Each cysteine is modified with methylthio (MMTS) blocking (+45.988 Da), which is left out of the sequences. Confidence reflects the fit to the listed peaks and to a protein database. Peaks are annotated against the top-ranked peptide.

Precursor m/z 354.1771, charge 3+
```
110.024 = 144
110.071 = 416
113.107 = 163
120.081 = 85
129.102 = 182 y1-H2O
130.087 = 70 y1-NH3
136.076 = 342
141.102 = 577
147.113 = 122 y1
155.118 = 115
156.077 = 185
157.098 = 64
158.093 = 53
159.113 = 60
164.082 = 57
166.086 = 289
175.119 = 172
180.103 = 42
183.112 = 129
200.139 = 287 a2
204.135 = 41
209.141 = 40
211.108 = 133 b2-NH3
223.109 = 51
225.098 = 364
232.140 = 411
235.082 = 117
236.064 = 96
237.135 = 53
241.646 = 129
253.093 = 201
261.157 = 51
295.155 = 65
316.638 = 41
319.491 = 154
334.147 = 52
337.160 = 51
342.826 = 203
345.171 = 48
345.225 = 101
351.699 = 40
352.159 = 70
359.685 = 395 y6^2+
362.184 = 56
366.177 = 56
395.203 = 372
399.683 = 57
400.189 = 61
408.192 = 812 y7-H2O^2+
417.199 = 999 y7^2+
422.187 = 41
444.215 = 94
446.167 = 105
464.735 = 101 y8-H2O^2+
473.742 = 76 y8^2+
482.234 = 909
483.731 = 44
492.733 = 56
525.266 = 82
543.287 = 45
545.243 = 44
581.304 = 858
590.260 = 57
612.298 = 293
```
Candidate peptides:
#1 NLDEEVVDK | 90%
Mods: none
Theoretical neutral mass: 1059.5084 Da
Precursor mass error: +1.0 ppm
Bond coverage: 4 of 8
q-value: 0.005
Observed mass: 1059.509 Da
Residues the ladder does not order: E4-D8

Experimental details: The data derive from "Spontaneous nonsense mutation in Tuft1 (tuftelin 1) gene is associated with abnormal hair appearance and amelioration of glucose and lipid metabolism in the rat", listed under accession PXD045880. Sample organism: Rattus norvegicus. Sample details: strain: BXH6 recombinant inbred; material: liver; genotype: wild type. Protease used: trypsin. Acquired on Orbitrap Exploris 480 with HCD.